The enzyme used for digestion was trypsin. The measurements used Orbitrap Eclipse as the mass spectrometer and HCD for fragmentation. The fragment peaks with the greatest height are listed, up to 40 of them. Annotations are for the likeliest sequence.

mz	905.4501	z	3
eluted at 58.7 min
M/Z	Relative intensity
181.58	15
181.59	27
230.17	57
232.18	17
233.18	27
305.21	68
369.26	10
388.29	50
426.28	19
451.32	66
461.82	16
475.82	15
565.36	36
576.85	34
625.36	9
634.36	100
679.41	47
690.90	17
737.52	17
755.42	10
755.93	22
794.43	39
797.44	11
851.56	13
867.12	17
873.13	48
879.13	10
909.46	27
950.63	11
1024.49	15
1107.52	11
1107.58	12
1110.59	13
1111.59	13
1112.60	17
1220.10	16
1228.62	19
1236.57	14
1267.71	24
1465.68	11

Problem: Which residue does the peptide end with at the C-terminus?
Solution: Lysine, i.e. K.

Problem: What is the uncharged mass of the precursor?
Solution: (m/z − 1.00728) × 3 = 2713.328 Da.

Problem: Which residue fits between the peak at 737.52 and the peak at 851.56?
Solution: The gap is 114.04, which matches asparagine (N), residue mass 114.04.

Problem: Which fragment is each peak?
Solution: 451.32: y1 +K(+304.21) | 565.36: y2 +N | 679.41: y3 +N | 794.43: y4 +D | 909.46: y5 +D | 1024.49: y6 +D | 737.52: b1 +(+304.21)-K(+304.21) | 369.26: b1(2+) | 851.56: b2 +N | 426.28: b2(2+) | 950.63: b3 +V | 475.82: b3(2+) | 576.85: b5(2+) +SD | 1267.71: b6 +D | 634.36: b6(2+) | 690.90: b7(2+) +I | 755.42: b8(2+) +E | 1107.52: y7-H3PO4 | 1236.57: y8-H3PO4 | 625.36: b6-H2O(2+) | 305.21: tag ion

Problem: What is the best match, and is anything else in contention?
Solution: (+304.21)-K(+304.21)NVSDDIET(+79.97)DDDNNK(+304.21) (0.99)

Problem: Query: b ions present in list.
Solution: b1, b2, b3, b5, b6, b7 and b8.